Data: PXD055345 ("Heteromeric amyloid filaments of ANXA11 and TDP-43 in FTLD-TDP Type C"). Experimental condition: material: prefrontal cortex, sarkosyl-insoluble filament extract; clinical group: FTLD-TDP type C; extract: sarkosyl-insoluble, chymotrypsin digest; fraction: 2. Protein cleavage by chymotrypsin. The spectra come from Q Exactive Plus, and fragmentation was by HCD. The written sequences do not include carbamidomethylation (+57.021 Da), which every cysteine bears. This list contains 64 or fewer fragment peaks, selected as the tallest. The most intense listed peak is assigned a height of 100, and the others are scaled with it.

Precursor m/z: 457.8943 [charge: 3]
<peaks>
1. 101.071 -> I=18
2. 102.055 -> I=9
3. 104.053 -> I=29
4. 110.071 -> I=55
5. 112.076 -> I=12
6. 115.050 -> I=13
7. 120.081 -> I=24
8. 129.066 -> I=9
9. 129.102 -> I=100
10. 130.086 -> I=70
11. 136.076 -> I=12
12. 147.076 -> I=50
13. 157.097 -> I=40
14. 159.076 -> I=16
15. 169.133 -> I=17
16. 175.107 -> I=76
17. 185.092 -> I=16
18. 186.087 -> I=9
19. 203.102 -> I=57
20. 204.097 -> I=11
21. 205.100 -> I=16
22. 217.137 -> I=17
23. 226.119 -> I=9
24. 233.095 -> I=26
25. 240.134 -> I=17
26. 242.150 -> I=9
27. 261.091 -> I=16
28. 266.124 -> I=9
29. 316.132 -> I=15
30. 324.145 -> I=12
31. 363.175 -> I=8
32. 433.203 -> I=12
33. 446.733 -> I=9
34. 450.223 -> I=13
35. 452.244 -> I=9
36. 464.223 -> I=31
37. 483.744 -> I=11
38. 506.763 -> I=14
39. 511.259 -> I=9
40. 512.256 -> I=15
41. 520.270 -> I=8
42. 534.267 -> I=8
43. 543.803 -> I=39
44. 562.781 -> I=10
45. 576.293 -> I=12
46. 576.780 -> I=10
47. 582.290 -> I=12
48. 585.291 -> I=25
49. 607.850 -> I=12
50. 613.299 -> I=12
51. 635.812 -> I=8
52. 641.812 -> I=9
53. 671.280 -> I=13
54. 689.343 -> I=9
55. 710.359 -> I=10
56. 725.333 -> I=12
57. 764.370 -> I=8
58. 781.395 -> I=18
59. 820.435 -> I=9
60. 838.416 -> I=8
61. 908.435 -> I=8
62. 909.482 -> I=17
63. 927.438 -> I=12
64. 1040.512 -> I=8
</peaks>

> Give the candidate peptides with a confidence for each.
TTMEKAGAHLQGGA (almost certain, 99%)

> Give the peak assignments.
101.07 -> immonium Q; 102.06 -> immonium E; 104.05 -> immonium M; 110.07 -> immonium H; 115.05 -> int(GG); 129.07 -> y2-H2O; 147.08 -> y2; 175.11 -> a2; 185.09 -> b2-H2O; 186.09 -> y3-H2O; 203.10 -> b2; 204.10 -> y3; 205.10 -> int(TM-CO); 233.10 -> int(TM); 242.15 -> int(LQ); 261.09 -> int(ME); 266.12 -> int(GAH); 316.13 -> b3-H2O; 446.73 -> y10-NH3^2+; 464.22 -> b9^2+; 511.26 -> y11-NH3^2+; 512.26 -> b10-NH3^2+; 576.29 -> y12-H2O^2+; 576.78 -> y12-NH3^2+; 582.29 -> y6; 585.29 -> y12^2+; 613.30 -> b12^2+; 635.81 -> y13^2+; 641.81 -> b13^2+; 710.36 -> y8; 764.37 -> y9-NH3; 781.40 -> y9; 909.48 -> y10; 927.44 -> b9; 1040.51 -> b10